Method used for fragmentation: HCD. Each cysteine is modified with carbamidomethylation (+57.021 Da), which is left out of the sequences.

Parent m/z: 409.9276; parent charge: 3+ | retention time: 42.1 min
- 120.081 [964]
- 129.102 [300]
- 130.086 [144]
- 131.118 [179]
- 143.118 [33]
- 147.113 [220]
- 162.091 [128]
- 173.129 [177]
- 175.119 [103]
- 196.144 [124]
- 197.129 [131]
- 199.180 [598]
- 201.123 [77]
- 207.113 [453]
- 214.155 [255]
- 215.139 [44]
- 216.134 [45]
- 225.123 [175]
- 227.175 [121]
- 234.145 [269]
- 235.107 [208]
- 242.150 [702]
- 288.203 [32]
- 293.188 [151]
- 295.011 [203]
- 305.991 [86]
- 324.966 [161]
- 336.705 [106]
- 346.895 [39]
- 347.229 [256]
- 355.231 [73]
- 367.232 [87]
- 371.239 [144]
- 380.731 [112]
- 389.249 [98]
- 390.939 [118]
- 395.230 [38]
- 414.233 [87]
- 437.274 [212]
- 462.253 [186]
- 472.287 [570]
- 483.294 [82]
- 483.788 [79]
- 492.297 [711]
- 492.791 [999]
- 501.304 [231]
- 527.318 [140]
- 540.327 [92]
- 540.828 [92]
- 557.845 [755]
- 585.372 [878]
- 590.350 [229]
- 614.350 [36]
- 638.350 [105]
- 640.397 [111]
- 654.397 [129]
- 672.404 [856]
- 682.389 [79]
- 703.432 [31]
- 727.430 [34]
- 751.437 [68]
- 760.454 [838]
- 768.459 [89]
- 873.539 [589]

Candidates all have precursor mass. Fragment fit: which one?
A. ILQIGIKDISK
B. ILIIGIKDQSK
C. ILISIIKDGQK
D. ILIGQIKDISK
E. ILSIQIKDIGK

A
Looking at matched b and y ions, we get 14 for A, 5 for B, 4 for C, 9 for D and 4 for E.

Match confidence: 99%
Ion assignments:
y1	147.11
y2	234.15
y3	347.23
y4	462.25
y5	590.35
y6	703.43
y7	760.45
y7 2+	380.73
y8	873.54
y8 2+	437.27
y9 2+	501.30
y10 2+	557.85
b2	227.18
b3	355.23
y1-H2O	129.10
y1-NH3	130.09
y2-H2O	216.13
y9-H2O 2+	492.30
y9-NH3 2+	492.79
a2	199.18
int. IS-CO	173.13
int. IS	201.12
int. LQ-CO	214.16
int. LQ	242.15
int. GIKD	414.23